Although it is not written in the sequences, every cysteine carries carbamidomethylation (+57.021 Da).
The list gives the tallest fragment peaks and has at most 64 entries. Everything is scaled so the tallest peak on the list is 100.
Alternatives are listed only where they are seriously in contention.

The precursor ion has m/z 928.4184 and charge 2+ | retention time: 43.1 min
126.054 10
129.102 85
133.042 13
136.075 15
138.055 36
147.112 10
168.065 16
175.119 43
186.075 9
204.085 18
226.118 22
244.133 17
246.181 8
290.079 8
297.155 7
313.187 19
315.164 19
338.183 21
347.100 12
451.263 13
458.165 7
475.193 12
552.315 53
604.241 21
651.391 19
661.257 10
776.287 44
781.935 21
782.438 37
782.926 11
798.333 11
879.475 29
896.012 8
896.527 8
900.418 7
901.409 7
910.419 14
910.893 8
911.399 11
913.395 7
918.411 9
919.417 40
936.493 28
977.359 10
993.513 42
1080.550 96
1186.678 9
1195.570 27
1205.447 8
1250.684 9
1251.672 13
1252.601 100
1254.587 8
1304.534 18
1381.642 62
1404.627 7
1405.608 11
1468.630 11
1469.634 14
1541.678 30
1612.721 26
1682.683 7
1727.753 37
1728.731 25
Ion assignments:
133.042  imm C(cam)
136.075  imm Y
175.119  y1
226.118  b2-18
244.133  b2
290.079  internal CE
297.155  b3-18
315.164  b3
338.183  y2
347.100  internal DAC
451.263  y3
458.165  b4-17
475.193  b4
552.315  y4
604.241  b5
651.391  y5
661.257  b6
776.287  b7
782.438  y6
798.333  y15-17(2+)
879.475  y7
919.417  precursor-18(2+)
936.493  y8
977.359  b10
993.513  y9
1080.550  y10
1195.570  y11
1205.447  b12
1252.601  y12
1304.534  b13
1381.642  y13
1541.678  y14
1612.721  y15
1727.753  y16
Rank 1: KDACEGDSGGPMVTLYR
ID confidence: 0.99
Could also be: -
Elemental formula: C76H122N22O28S2; Theoretical neutral mass: 1854.8240 Da; Precursor mass error: -1.0 ppm; Backbone bonds with an ion: 16 of 16; Source protein: Vitamin K-dependent protein C (proca, A0A8P4KGN8); Species: Dicentrarchus labrax; Measured neutral mass: 1854.822 Da; Order taken from the database: none

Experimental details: This one is from Dicentrarchus labrax. Sample details: material: blood serum. The peptides result from digestion with trypsin. Spectra from Orbitrap Exploris 480.